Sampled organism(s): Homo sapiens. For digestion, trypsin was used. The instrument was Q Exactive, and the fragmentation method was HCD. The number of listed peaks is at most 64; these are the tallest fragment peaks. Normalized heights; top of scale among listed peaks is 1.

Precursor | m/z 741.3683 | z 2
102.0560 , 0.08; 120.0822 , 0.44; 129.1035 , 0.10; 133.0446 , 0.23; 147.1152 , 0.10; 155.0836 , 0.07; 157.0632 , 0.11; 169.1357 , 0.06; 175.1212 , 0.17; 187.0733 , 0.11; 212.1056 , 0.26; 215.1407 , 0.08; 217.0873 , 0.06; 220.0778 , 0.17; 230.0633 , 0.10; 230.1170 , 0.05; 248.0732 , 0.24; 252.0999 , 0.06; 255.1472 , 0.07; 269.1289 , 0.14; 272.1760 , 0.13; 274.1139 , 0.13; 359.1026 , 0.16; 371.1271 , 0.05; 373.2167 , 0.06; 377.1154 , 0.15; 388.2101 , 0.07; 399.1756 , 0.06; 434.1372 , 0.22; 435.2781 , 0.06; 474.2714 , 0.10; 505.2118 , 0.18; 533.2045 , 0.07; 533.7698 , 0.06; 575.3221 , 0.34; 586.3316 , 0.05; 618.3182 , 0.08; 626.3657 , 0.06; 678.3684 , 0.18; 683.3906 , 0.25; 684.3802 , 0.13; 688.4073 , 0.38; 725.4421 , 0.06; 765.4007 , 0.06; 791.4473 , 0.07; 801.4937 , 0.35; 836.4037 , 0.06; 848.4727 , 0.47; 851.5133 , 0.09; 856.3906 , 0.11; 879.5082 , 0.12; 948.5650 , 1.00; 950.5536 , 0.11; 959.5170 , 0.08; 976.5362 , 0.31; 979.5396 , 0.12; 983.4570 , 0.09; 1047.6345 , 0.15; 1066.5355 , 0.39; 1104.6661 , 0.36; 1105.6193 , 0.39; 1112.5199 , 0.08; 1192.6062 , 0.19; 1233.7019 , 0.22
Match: NPGFPIGC[+57.0215]YITDK
Chance of being right: 0.65
Fragment ions:
- y1+, 147.1152
- y7+, 856.3906
- y9+, 1066.5355
- y9++, 533.7698
- b2+, 212.1056
- b3+, 269.1289
- y1-H2O+, 129.1035
- b3-NH3+, 252.0999
- b4-NH3+, 399.1756
- immonium F, 120.0822
- immonium C(cam), 133.0446